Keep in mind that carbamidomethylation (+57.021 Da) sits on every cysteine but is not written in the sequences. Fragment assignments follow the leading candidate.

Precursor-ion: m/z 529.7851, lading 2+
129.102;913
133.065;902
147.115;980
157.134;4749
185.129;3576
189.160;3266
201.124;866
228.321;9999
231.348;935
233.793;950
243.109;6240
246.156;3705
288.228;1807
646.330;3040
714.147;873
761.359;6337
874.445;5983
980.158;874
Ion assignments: 761.36 y6 | 874.45 y7 | 157.13 a2 | 246.16 y2 | 185.13 b2 | 646.33 y5
Proposed peptide: ALLDWVDAR
Confidence: high, 99%
Modifications: none
Bonds covered: 4 of 8
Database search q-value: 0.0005
Organism: Kingella kingae
Observed mass: 1057.556 Da
Residues whose order the peaks leave open: A1-L2, W5-D7, A8-R9

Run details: The sample was prepared from Kingella kingae PYKK081. Conditions of this sample: strain: KK03; genotype: wild type; material: purified type IV pili; medium: chocolate agar. Protein cleavage by trypsin. The measurements were made on Orbitrap Exploris 480.